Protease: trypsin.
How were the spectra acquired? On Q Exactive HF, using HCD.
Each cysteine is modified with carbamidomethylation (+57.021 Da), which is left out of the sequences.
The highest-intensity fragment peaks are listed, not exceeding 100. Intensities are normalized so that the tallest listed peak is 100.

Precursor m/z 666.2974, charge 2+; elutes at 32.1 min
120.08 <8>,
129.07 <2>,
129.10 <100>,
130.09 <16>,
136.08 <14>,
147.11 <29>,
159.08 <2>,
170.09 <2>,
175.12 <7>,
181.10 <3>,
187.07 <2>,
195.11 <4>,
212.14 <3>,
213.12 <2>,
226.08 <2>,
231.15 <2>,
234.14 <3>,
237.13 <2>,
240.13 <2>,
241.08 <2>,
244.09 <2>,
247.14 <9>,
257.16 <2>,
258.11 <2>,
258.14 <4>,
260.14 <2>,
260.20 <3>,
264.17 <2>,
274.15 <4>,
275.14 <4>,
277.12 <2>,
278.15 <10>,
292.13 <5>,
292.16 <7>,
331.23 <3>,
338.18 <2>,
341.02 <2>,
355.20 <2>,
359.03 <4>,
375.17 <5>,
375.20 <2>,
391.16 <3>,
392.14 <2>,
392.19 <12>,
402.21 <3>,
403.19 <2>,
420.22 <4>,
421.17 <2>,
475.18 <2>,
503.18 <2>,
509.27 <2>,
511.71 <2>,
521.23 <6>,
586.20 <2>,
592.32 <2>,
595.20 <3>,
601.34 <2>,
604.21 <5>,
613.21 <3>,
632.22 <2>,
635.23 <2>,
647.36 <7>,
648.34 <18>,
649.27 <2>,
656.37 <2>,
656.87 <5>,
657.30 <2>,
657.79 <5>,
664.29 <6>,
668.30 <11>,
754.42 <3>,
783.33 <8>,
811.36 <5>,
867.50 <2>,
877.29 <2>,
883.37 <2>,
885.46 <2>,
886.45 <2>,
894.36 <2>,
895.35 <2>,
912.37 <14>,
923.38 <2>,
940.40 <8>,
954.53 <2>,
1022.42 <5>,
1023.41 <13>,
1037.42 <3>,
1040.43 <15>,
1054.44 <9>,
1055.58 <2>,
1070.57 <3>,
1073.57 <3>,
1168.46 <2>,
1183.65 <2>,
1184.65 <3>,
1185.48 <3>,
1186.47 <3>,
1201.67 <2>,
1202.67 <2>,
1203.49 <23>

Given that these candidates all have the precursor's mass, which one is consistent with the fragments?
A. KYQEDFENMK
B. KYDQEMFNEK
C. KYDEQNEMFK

Option A. b and y ions matched in the spectrum: 16 for A, 7 for B and 7 for C.

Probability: 99%
Assignments: {"y1": 147.11, "y2": 278.15, "y3": 392.19, "y4": 521.23, "y5": 668.30, "y6": 783.33, "y7": 912.37, "y8": 1040.43, "y9": 1203.49, "b2": 292.16, "b3": 420.22, "b5": 664.29, "b6": 811.36, "b7": 940.40, "b8": 1054.44, "b9": 1185.48, "y1-H2O": 129.10, "y1-NH3": 130.09, "y2-H2O": 260.14, "y3-NH3": 375.17, "y7-H2O": 894.36, "y7-NH3": 895.35, "y8-H2O": 1022.42, "y8-NH3": 1023.41, "y8-H2O²⁺": 511.71, "y9-NH3": 1186.47, "b2-H2O": 274.15, "b2-NH3": 275.14, "b3-H2O": 402.21, "b3-NH3": 403.19, "b7-NH3": 923.38, "b8-NH3": 1037.42, "b9-NH3": 1168.46, "a2": 264.17, "precursor-H2O²⁺": 657.30, "precursor-NH3²⁺": 657.79, "internal EN-H2O": 226.08, "internal EN": 244.09, "internal QE": 258.11, "internal FE": 277.12, "internal YQ": 292.13, "internal FEN": 391.16, "internal EDF": 392.14, "internal YQE": 421.17, "immonium F": 120.08, "immonium Y": 136.08}
Likely co-fragmented peptide: KKEEEELIALK (2+, m/z 665.38): y2 260.20, y3 331.23, b7 886.45, b9 1070.57, y9 1073.57, b10 1183.65